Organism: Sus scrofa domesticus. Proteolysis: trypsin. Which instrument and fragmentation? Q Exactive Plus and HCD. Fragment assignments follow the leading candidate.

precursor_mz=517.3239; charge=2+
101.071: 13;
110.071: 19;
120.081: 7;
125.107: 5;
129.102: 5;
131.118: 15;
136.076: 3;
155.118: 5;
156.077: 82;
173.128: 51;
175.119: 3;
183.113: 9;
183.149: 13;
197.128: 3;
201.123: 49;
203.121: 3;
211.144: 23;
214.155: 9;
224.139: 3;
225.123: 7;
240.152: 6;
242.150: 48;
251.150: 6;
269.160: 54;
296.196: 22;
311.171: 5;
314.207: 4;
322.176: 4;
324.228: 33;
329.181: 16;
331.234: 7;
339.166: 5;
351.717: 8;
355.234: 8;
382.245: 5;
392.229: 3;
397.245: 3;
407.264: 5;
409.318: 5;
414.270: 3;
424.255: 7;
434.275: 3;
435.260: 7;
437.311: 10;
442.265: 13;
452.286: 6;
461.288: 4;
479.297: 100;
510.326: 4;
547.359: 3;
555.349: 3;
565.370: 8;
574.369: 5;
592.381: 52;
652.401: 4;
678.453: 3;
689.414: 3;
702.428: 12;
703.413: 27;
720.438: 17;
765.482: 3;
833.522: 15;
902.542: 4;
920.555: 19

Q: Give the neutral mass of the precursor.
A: Computed: 1032.633 Da. Method: (m/z − 1.00728) × 2.

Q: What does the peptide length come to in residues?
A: Its length is 9 residues.

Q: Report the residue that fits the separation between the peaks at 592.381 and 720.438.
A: Observed 128.057, residue mass 128.059, matched to glutamine (Q).

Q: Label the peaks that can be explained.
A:
  156.077 y1 +H
  269.160 y2 +L
  382.245 y3 +I
  479.297 y4 +P
  240.152 y4 2+
  592.381 y5 +L
  720.438 y6 +Q
  833.522 y7 +L
  920.555 y8 +S
  201.123 b2 +LS
  314.207 b3 +L
  442.265 b4 +Q
  555.349 b5 +L
  652.401 b6 +P
  765.482 b7 +I
  251.150 y2-H2O
  461.288 y4-H2O
  703.413 y6-NH3
  902.542 y8-H2O
  183.113 b2-H2O
  296.196 b3-H2O
  424.255 b4-H2O
  173.128 a2
  414.270 a4
  183.149 int. LP-CO
  211.144 int. LP
  214.155 int. LQ-CO
  242.150 int. LQ
  311.171 int. SLQ-H2O
  324.228 int. LPI
  329.181 int. SLQ
  355.234 int. LQL
  437.311 int. LPIL
  452.286 int. LQLP
  101.071 immonium Q
  110.071 immonium H

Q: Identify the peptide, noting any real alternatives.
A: LSLQLPILH, probability 99%